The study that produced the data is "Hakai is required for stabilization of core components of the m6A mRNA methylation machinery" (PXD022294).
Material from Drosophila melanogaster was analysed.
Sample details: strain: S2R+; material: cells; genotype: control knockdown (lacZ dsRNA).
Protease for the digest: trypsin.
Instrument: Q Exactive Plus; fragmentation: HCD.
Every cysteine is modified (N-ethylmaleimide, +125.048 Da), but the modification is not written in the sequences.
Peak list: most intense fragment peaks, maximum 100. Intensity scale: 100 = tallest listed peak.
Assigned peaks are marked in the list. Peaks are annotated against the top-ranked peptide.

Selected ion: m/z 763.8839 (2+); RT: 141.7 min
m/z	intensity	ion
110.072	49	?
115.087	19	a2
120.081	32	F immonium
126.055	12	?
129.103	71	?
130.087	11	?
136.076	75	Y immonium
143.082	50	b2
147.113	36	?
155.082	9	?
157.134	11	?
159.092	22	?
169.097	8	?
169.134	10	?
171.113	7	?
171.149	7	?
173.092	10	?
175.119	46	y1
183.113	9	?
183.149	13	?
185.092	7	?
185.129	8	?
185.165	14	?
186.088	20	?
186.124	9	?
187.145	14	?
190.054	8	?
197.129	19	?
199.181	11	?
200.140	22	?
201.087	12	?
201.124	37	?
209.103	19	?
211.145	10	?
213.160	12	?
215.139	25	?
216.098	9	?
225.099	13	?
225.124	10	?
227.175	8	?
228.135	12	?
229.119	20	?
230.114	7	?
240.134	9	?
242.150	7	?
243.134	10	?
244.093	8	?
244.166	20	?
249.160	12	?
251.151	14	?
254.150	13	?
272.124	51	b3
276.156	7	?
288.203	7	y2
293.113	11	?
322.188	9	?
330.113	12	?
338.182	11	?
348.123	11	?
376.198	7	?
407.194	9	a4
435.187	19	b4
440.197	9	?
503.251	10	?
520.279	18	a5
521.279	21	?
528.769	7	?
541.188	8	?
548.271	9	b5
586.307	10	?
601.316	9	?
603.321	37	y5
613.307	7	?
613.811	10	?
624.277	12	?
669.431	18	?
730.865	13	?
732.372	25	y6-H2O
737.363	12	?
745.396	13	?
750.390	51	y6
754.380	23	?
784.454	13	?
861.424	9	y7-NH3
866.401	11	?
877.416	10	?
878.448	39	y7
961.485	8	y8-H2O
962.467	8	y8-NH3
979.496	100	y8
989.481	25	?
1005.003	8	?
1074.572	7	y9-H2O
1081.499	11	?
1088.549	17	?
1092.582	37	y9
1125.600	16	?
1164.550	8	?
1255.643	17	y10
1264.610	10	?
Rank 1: AAEYLTQFSNNLR 0.99
Calculated mass: 1525.7525 Da
Error: +0.5 ppm
Bond coverage: 9 of 12
Protein: Precocious dissociation of sisters 5, isoform A (pds5, A1Z8S6)
Location: 537-549
Protein's organism: Drosophila melanogaster
Order taken from the database: S9-N11